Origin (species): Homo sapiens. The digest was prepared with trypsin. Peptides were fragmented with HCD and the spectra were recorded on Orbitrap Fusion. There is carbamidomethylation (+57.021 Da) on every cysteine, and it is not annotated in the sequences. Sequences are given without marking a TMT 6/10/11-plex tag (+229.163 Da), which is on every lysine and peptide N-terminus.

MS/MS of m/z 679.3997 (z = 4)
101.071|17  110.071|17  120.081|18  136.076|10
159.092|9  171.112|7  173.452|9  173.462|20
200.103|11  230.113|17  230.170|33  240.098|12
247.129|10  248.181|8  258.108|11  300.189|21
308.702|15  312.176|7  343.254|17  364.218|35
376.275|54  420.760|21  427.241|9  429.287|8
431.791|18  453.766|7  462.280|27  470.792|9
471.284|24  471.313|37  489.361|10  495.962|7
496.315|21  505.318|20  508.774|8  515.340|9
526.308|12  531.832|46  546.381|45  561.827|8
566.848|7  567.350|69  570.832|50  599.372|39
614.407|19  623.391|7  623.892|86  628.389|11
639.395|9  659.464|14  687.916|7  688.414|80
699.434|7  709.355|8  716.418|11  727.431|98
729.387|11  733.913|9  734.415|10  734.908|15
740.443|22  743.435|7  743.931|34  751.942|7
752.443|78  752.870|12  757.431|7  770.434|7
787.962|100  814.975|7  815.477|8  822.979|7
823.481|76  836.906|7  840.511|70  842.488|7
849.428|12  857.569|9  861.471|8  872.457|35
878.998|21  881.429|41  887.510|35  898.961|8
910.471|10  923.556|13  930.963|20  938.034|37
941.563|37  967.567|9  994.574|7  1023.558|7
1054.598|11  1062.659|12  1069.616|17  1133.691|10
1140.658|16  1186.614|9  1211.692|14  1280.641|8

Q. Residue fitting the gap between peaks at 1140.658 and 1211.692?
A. The gap is 71.034, which matches alanine (A), residue mass 71.037.

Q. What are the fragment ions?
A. 376.275 y1 +K, 505.318 y2 +E, 431.791 y3^2 +K, 496.315 y4^2 +E, 1062.659 y5 +A, 531.832 y5^2, 1133.691 y6 +A, 567.350 y6^2, 623.892 y7^2 +L, 688.414 y8^2 +E, 752.443 y9^2 +Q, 787.962 y10^2 +A, 823.481 y11^2 +A, 887.510 y12^2 +Q, 938.034 y13^2 +T, 994.574 y14^2 +L, 343.254 b1 +L, 471.313 b2 +Q, 599.372 b3 +Q, 727.431 b4 +Q, 840.511 b5 +L, 941.563 b6 +T, 1069.616 b7 +Q, 1140.658 b8 +A, 1211.692 b9 +A, 743.435 y9-H2O^2, 743.931 y9-NH3^2, 878.998 y12-NH3^2, 923.556 b6-H2O, 699.434 a4, 200.103 internal QA, 230.113 internal TQ, 240.098 internal QE-H2O, 258.108 internal QE, 101.071 imm. Q, 230.170 whole tag

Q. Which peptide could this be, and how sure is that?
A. LQQQLTQAAQELAAEKEK
Conf.: 99%